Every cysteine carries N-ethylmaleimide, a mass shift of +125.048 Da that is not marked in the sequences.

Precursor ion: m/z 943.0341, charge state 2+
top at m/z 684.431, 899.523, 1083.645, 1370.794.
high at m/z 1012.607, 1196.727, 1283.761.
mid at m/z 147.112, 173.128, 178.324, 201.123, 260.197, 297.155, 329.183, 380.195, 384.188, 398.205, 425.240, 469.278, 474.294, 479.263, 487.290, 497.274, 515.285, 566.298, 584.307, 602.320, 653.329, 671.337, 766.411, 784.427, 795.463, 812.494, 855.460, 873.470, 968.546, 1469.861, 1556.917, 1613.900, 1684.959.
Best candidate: SIAGSVSSIAISQPLDVIK
Probability correct: 0.99
PTMs: none
Precursor error: -1.7 ppm
Intensity explained: 87%
Backbone bonds with an ion: 14 of 18
Observed mass: 1884.054 Da
Termini: one end was not made by the enzyme
Residues the ladder does not order: S1-I2, A3-G4, P14-L15, D16-V17
Fragment matches:
147.112  y1+
173.128  a2+
201.123  b2+
260.197  y2+
329.183  b4+
398.205  b5-H2O+
425.240  int PLDV
474.294  y4+
487.290  a6+
497.274  b6-H2O+
515.285  b6+
584.307  b7-H2O+
602.320  b7+
671.337  b8-H2O+
684.431  y6+
784.427  b9-H2O+
795.463  y7-NH3+
812.494  y7+
855.460  b10-H2O+
873.470  b10+
899.523  y8+
968.546  b11-H2O+
1012.607  y9+
1083.645  y10+
1196.727  y11+
1283.761  y12+
1370.794  y13+
1469.861  y14+
1684.959  y17+

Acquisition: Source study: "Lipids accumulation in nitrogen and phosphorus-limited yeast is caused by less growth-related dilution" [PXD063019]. Species in the dataset: Yarrowia lipolytica and Rhodotorula toruloides. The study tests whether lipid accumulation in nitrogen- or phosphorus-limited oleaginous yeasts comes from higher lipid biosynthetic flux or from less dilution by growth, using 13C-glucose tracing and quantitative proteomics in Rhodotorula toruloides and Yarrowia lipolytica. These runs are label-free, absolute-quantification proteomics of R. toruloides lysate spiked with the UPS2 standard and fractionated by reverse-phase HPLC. Sample details: strain: IFO0880; material: cells; method: label-free data-dependent acquisition, Orbitrap Fusion Lumos. The proteins were cleaved with trypsin. The fragments were produced by HCD.